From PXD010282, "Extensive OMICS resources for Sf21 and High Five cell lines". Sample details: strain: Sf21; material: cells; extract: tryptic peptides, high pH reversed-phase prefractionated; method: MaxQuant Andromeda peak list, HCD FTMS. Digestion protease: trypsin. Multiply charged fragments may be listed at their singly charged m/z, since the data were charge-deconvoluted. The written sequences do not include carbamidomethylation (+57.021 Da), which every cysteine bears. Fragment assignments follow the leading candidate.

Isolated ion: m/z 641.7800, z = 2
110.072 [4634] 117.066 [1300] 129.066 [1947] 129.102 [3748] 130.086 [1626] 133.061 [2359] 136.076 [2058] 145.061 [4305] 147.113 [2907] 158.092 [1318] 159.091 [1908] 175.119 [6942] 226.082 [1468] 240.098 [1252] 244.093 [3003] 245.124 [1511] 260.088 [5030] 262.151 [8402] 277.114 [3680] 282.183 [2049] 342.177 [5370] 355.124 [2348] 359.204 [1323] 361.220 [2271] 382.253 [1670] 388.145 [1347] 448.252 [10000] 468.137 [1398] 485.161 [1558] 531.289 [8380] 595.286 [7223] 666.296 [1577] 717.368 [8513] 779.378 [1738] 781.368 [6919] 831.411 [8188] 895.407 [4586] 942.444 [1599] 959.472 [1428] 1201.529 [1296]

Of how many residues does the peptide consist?
11 amino acid residues.

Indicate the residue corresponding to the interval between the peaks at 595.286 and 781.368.
Measured gap 186.082 versus residue mass 186.079: a match to tryptophan (W).

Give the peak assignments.
y4+ at 448.252 | y6-CH4SO+ at 717.368 | y2+ at 262.151 | y5-CH4SO+ at 531.289 | y7-CH4SO+ at 831.411 | y5+ at 595.286 | y1+ at 175.119 | y6+ at 781.368 | b3+ at 260.088 | y7+ at 895.407 | b2+ at 145.061 | int. DQ at 244.093 | y3+ at 361.220 | imm(W) at 159.091 | b5-NH3+ at 485.161 | y2-NH3+ at 245.124 | y8-CH4SO+ at 959.472 | b4+ at 388.145 | y1-NH3+ at 158.092 | a2+ at 117.066

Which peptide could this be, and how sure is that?
SGDQNWM[Oxidation]SVSR
ID confidence: very high, 99%
Other candidates: n/a